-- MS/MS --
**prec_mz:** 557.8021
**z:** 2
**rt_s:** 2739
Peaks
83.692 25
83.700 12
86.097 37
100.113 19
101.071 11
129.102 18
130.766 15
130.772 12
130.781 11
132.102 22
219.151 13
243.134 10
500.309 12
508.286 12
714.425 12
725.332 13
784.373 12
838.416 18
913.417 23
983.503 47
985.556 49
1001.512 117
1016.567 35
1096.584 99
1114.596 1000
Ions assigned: 1114.596: precursor | 985.556: y8 | 983.503: b8 | 86.097: imm(L/I) | 132.102: y1 | 838.416: b7-NH3 | 725.332: b6-NH3 | 714.425: y6 | 101.071: imm(Q) | 243.134: y2-NH3
Best hit: ERDRANLQL, 0.90
Elemental formula: C45H79N17O16
Calculated monoisotopic mass: 1113.5891 Da
Explained intensity: 74%
Bonds covered: 3 of 8
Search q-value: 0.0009
Species: Homo sapiens
Precursor neutral mass: 1113.590 Da
Residues the ladder does not order: R2-D3, R4-Q8

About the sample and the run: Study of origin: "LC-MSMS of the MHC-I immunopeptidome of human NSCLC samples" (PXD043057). This sample is of Homo sapiens origin. Recorded for this sample: material: lung tumor tissue; clinical group: non-small cell lung carcinoma; extract: MHC class I immunoprecipitation (W6/32), eluted peptides. These are peptides measured without any protease digest. Tandem mass spectra were obtained on orbitrap.